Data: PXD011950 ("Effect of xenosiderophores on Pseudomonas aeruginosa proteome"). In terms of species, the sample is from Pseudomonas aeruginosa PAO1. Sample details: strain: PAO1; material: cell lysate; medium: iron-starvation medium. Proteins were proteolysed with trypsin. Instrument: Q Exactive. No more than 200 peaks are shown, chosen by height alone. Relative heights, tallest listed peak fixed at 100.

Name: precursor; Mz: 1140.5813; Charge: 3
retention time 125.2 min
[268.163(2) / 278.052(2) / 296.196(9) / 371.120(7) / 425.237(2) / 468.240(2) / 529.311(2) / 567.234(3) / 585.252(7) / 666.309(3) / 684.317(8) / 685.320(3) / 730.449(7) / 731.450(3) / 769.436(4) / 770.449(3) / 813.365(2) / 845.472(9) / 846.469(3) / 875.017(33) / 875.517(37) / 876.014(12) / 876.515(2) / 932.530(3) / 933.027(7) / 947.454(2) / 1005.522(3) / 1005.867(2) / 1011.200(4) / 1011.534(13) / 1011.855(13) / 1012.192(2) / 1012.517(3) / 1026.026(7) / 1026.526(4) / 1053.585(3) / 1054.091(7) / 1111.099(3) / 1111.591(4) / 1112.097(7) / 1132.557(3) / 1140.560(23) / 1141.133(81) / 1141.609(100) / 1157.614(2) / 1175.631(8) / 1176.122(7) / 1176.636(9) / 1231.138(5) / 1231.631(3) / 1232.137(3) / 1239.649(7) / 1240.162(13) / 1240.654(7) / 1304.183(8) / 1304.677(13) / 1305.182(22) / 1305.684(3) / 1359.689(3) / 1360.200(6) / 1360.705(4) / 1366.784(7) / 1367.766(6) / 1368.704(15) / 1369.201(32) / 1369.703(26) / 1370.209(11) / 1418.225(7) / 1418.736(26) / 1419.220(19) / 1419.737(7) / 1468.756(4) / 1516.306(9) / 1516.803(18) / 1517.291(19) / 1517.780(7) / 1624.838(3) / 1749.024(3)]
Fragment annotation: 296.20 internal PVV, 371.12 b4-H2O, 425.24 internal EPVV, 567.23 b6-H2O, 585.25 b6, 666.31 b7-H2O, 684.32 b7, 685.32 b7 isotope, 730.45 y6, 731.45 y6 isotope, 813.37 b8, 845.47 y7, 846.47 y7 isotope, 875.02 y15^2+, 875.52 y15^2+ isotope, 876.01 y15^2+ 2nd isotope, 876.52 y15^2+ 3rd isotope, 932.53 y16^2+, 1053.59 y18^2+, 1054.09 y18^2+ isotope, 1111.10 y19^2+, 1111.59 y19^2+ isotope, 1112.10 y19^2+ 2nd isotope, 1132.56 b20^2+, 1175.63 y20^2+, 1176.12 y20^2+ isotope, 1231.14 y21-NH3^2+, 1231.63 y21-NH3^2+ isotope, 1232.14 y21-NH3^2+ 2nd isotope, 1239.65 y21^2+, 1240.16 y21^2+ isotope, 1240.65 y21^2+ 2nd isotope, 1304.18 y22^2+, 1304.68 y22^2+ isotope, 1305.18 y22^2+ 2nd isotope, 1305.68 y22^2+ 3rd isotope, 1359.69 y23-H2O^2+, 1360.20 y23-NH3^2+, 1360.71 y23-NH3^2+ isotope, 1368.70 y23^2+, 1369.20 y23^2+ isotope, 1369.70 y23^2+ 2nd isotope, 1370.21 y23^2+ 3rd isotope, 1418.23 y24^2+, 1516.31 y26^2+, 1516.80 y26^2+ isotope, 1749.02 y15
Top hit: GDSEPVVEEQEDEIDPILLRPVDDLELTVR
Assignment confidence: probable
Modified residues: none; Molecular formula: C147H239N37O56; Share of listed intensity explained: 52%; Bonds covered: 13 of 29; Taxon: Pseudomonas aeruginosa; Residues the ladder does not order: G1-E4, P5-V6, E13-I14, P16-R20, P21-D23, L25-R30